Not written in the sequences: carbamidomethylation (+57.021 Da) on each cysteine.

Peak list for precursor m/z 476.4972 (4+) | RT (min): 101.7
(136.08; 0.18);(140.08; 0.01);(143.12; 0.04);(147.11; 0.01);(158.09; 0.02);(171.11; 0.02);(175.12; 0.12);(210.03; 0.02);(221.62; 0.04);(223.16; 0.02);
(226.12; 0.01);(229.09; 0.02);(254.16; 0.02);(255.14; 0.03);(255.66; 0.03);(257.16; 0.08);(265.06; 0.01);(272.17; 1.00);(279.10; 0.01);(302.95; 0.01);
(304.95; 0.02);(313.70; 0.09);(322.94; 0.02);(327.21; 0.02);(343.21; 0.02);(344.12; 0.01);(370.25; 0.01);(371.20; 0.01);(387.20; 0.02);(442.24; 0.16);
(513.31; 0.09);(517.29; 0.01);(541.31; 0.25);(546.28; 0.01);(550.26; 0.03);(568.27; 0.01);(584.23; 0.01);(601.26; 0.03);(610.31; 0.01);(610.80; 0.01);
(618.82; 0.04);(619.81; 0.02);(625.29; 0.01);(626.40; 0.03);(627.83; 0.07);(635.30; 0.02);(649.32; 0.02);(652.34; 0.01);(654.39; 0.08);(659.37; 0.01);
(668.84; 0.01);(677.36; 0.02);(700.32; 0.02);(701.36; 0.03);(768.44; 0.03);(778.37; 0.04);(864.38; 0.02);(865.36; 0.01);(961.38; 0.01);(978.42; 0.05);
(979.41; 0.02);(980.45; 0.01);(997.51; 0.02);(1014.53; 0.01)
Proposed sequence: AVRDVLNNDKEVYDPR
P(correct): 99%
Matched intensity: 77%
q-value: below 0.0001
From protein: Fructose-bisphosphate aldolase (fba, P67477)
Assigned peaks: y1+ +R 175.12, y2+ +P 272.17, y3+ +D 387.20, y4+ +Y 550.26, y5+ +V 649.32, y6+ +E 778.37, y9++ +NDK 568.27, b2+ +AV 171.11, b3+ +R 327.21, b4+ +D 442.24, b4++ 221.62, b5+ +V 541.31, b6+ +L 654.39, b7+ +N 768.44, b9+ +ND 997.51, b11++ +KE 627.83, b12++ +V 677.36, y1-NH3+ 158.09, y2-H2O+ 254.16, y2-NH3+ 255.14, b11-H2O++ 618.82, b12-NH3++ 668.84, a2+ 143.12, a5+ 513.31, a6+ 626.40, internal-NN 229.09, internal-YD 279.10, internal-NND 344.12, internal-VRD 371.20, imm Y 136.08

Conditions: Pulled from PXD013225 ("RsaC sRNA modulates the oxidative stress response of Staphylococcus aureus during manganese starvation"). The sample was sourced from Staphylococcus aureus. Digestion: trypsin.